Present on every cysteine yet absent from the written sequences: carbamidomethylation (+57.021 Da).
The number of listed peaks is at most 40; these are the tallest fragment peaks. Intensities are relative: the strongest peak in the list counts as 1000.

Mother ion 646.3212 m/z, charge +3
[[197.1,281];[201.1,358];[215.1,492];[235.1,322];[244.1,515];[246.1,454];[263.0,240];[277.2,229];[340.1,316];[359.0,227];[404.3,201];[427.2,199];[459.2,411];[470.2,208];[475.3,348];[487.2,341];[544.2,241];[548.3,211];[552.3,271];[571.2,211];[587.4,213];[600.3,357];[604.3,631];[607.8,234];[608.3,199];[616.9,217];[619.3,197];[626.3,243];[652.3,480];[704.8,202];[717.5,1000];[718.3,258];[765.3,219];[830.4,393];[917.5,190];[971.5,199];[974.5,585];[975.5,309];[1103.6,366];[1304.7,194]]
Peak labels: y3 at 404.3; y4 at 475.3; y5 at 604.3; y6 at 717.5; y7 at 830.4; y8 at 917.5; y8^2 at 459.2; y9 at 974.5; y10 at 1103.6; y10^2 at 552.3; y11^2 at 616.9; y12^2 at 652.3; y5-17 at 587.4; y11-18^2 at 607.8; b3-18 at 340.1; b4-18 at 487.2; a2 at 215.1; y6+i at 718.3; y9+i at 975.5
Match: ELDFEAEEGSILEATKR (99%)
PTMs: none
Precursor error: -0.4 ppm
Backbone bonds with an ion: 10 of 16
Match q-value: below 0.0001
Protein match: GUN4-like (Tery_3350, Q10Z72)
Species: Trichodesmium erythraeum
Precursor neutral mass: 1935.942 Da

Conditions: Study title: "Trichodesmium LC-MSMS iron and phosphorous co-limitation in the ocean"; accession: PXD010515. Source species: Trichodesmium erythraeum IMS101. Sample conditions: strain: IMS101. Protein digestion was performed with trypsin. The experiment used Orbitrap Fusion as its mass spectrometer. Fragment m/z values are accurate only to about 0.5.